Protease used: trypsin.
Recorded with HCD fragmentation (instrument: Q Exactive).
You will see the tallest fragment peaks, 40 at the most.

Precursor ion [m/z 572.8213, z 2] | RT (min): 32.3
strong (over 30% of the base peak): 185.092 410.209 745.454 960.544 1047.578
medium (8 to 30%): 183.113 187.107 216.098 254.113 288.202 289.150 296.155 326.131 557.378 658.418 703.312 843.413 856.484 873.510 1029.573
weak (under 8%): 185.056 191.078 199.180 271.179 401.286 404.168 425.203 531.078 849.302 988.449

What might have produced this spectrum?
PSSQSTGVLLR (0.99)

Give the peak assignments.
185.092  b2+
216.098  int SQ
254.113  b3-H2O+
271.179  y2-NH3+
288.202  y2+
401.286  y3+
557.378  y5+
658.418  y6+
745.454  y7+
856.484  y8-NH3+
873.510  y8+
960.544  y9+
1029.573  y10-H2O+
1047.578  y10+

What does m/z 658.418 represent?
You are looking at y6+ at m/z 658.418, which corresponds to the last 6 residues (TGVLLR), charge 1+.

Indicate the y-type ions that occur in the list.
y2, y3, y5, y6, y7, y8, y9 and y10.

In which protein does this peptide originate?
EF-hand domain-containing protein (LMXM_19_0340, E9ARY6), residues 182 to 192.

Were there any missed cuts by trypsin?
No, none.